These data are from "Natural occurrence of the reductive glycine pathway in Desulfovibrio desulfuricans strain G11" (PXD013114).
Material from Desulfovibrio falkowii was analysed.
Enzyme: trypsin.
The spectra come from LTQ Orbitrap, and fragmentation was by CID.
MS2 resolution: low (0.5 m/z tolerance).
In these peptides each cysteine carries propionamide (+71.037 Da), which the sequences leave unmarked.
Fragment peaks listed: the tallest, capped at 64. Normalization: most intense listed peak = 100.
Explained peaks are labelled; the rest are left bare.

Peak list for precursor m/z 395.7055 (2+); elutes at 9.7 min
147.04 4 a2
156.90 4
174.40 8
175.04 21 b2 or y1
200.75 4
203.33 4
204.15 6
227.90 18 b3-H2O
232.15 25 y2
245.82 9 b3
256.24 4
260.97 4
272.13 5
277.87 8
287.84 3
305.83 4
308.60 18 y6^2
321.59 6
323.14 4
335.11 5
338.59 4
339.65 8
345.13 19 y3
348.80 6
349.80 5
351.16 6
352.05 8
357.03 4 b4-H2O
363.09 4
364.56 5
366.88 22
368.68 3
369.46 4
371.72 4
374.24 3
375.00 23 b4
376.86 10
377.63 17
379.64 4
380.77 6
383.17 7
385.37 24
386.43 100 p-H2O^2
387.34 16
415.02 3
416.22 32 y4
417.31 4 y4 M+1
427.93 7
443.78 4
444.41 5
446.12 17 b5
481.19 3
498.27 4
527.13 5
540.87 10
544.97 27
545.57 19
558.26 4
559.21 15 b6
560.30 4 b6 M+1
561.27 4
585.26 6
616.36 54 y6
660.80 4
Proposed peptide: SSAEALGR
Probability: 0.99
Lower-ranked matches: n/a
PTMs: none | Monoisotopic mass: 789.3981 Da | Precursor error: -2.1 ppm | Bond coverage: 5 of 7 | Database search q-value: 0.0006 | From protein: Substrate-binding domain-containing protein (Defa_04220, A0ABQ0E5D1) | Protein positions: 124-131 | Organism: Desulfovibrio falkowii | Neutral mass: 789.396 Da